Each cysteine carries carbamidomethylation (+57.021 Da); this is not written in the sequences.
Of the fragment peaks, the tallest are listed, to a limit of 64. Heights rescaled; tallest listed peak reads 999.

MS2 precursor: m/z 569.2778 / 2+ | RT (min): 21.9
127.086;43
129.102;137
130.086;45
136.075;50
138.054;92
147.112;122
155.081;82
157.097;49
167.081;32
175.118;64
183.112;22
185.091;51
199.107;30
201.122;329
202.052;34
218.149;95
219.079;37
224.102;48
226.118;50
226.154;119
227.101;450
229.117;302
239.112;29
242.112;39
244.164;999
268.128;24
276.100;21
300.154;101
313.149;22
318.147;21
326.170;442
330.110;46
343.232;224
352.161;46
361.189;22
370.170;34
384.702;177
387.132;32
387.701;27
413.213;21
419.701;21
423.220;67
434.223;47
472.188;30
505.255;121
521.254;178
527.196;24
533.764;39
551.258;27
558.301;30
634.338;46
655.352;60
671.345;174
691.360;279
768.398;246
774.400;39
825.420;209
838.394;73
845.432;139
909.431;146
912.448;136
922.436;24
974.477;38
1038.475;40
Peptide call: VEAM[Oxidation]GISSEAK (99%)
Modifications: oxidation on M4
Chemical formula: C46H80N12O19S
Calculated monoisotopic mass: 1136.5383 Da
Precursor error: +2.4 ppm
Explained intensity: 33%
Bonds covered: 9 of 10
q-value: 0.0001
From protein: Titin (Ttn, A2ASS6)
Taxon: Mus musculus
Measured neutral mass: 1136.541 Da
Residues the ladder does not order: S8-E9
Fragment assignments:
y1	147.112
y2	218.149
y4	434.223
y5	521.254
y6	634.338
y7	691.360
y8	838.394
y8 2+	419.701
y9	909.431
y10	1038.475
b2	229.117
b3	300.154
y1-H2O	129.102
y1-NH3	130.086
y8-CH4SO	774.400
y8-CH4SO 2+	387.701
y9-CH4SO	845.432
y10-CH4SO	974.477
a2	201.122
int AM[Oxidation]G	276.100
int M[Oxidation]GI	318.147

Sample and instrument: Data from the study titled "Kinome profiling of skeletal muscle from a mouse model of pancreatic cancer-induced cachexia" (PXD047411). Organism: Mus musculus. Quadriceps lysate (1 mg protein) enriched on multiplexed kinase inhibitor beads, then reduced, alkylated and digested with trypsin; C18 cleanup; nanoLC C18 120-min gradient; Orbitrap data-dependent acquisition with HCD. The digest was prepared with trypsin. The measurements used Q Exactive HF as the mass spectrometer and HCD for fragmentation.